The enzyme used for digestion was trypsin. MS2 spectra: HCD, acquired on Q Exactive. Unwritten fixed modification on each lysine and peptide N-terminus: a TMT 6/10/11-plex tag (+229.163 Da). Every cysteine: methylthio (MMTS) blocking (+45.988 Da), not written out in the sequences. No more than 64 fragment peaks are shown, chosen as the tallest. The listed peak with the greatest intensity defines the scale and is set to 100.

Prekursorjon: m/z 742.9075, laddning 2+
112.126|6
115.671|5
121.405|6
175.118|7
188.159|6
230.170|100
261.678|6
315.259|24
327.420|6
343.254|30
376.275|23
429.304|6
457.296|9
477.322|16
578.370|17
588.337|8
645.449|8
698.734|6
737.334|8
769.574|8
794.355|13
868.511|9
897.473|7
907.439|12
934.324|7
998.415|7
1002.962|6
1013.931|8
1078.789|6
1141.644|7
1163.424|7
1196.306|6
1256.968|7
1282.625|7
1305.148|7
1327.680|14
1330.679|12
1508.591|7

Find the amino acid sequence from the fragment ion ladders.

The precursor ion at m/z 742.9075 carries charge 2+, so its neutral mass is 1483.800 Da.

y ions: C-terminus first, starting mass water plus a proton (19.018):
y1 376.275: +357.257 = K(+229.16)
y2 477.322: +101.047 = T
y3 578.370: +101.048 = T
y 897.473: +319.103 = an unassigned stretch
Beyond the last y ion, up to the whole peptide (MH+): 587.33 = an unassigned stretch

Start at 1.007 (a proton) and follow the b series from the N-terminus:
b1 343.254: +342.247 = L/I with the terminal +229.16
b2 457.296: +114.042 = N
b3 588.337: +131.041 = M
b4 737.334: +148.997 = C(+45.99)
b5 794.355: +57.021 = G
b6 907.439: +113.084 = L/I
(MH+ - H2O) less the final b ion: 559.36 = an unassigned stretch

So the match is INMCGLTTK, and its mass works out to 1483.797 Da. The steps do not tell L from I, so the letters chosen there are not shown by the ladders.

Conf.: 99%
Ions assigned:
376.275 → y1
477.322 → y2
578.370 → y3
897.473 → y6
343.254 → b1
457.296 → b2
588.337 → b3
737.334 → b4
794.355 → b5
907.439 → b6
315.259 → a1
429.304 → a2
230.170 → tag ion